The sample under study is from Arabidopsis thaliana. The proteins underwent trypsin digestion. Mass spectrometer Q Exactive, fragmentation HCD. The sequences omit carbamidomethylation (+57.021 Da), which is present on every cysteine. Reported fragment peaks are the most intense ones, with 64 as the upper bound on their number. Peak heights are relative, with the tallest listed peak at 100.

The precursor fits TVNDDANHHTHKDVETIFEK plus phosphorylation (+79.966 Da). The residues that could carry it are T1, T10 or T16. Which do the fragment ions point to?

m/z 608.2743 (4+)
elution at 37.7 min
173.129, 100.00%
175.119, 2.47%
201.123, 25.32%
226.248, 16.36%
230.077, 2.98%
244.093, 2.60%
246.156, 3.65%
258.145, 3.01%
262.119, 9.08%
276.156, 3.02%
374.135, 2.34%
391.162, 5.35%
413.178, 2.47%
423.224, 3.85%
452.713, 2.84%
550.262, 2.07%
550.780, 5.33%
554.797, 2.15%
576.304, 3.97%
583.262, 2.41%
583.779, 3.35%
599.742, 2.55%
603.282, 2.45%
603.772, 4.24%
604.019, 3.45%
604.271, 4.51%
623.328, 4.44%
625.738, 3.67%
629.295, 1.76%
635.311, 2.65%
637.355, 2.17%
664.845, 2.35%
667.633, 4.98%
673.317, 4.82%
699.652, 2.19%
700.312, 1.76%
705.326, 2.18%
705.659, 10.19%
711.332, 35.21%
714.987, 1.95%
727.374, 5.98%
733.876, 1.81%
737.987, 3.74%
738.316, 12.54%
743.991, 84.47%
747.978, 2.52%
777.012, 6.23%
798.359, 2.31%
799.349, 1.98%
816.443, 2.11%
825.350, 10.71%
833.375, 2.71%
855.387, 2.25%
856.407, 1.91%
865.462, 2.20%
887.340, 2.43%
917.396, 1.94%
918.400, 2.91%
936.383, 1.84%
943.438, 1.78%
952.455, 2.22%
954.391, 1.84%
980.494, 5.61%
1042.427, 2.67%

It is T10, and not T16, that fits y10++ at 623.328, y7 at 865.462 and y8 at 980.494. Take b2 at 201.123, y18+++ at 743.991 and y19+++ at 777.012: this evidence fits T10 and not T1. So it is T10: TVNDDANHHT(+79.97)HKDVETIFEK.

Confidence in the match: 99%
Peak labels: 173.129 [a2]; 201.123 [b2]; 230.077 [internal-ND]; 258.145 [y2-H2O]; 276.156 [y2]; 423.224 [y3]; 554.797 [y9++]; 583.779 [parent-H3PO4++++]; 603.772 [parent-H2O++++]; 604.019 [parent-NH3++++]; 604.271 [parent-NH3++++ isotope]; 623.328 [y10++]; 629.295 [y15+++]; 637.355 [y5]; 664.845 [y11-H3PO4++]; 667.633 [y16+++]; 705.326 [y11-NH3++]; 743.991 [y18+++]; 777.012 [y19+++]; 865.462 [y7]; 943.438 [y15++]; 980.494 [y8]